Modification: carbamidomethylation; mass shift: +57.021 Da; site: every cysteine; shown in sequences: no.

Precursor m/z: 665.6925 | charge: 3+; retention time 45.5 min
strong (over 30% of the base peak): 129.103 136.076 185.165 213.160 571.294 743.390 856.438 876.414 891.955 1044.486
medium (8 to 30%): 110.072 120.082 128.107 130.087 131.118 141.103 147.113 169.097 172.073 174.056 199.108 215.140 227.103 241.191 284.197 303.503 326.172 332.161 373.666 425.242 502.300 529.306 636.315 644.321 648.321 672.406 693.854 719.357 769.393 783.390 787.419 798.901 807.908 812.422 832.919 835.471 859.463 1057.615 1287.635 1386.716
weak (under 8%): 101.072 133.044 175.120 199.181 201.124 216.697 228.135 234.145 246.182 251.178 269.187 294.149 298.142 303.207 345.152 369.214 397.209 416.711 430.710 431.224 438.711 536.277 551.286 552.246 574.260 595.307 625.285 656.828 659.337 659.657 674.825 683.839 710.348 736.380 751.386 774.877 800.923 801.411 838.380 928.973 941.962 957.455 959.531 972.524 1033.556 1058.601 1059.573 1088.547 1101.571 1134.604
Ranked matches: {"VLAPEVVGEEHYAVAQGVK": "99%"}
Elemental formula: C90H143N23O28
Theoretical neutral mass: 1994.0473 Da
Precursor mass error: +4.2 ppm
Matched intensity: 60%
Cleavages seen: 14 of 18
Observed mass: 1994.056 Da
What each peak is: 101.07 [Imm-Q] | 110.07 [Imm-H] | 129.10 [y_1-H2O] | 130.09 [y_1-NH3] | 136.08 [Imm-Y] | 141.10 [internal-AP-CO] | 147.11 [y_1] | 169.10 [internal-AP] | 185.17 [a_2] | 199.11 [internal-PE-CO] | 213.16 [b_2] | 227.10 [internal-PE] | 246.18 [y_2] | 284.20 [b_3] | 298.14 [internal-APE] | 303.21 [y_3] | 326.17 [internal-PEV] | 397.21 [internal-APEV] | 425.24 [internal-PEVV] | 502.30 [y_5] | 551.29 [y_10++] | 571.29 [y_16+++] | 644.32 [y_12++] | 672.41 [y_7] | 693.85 [y_13++] | 743.39 [y_14++] | 798.90 [y_15-H2O++] | 807.91 [y_15++] | 835.47 [y_8] | 856.44 [y_16++] | 891.96 [y_17++] | 972.52 [y_9] | 1101.57 [y_10] | 1287.64 [y_12] | 1386.72 [y_13]

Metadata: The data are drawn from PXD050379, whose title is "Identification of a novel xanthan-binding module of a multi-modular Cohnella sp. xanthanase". Source species: Cohnella sp. Conditions of this sample: strain: 56 VKM B-36720; genome: JAZDQE000000000; material: culture supernatant (secretome); extract: in-gel tryptic digest. Digest: trypsin. Spectra were acquired by HCD fragmentation; the instrument was Q Exactive HF.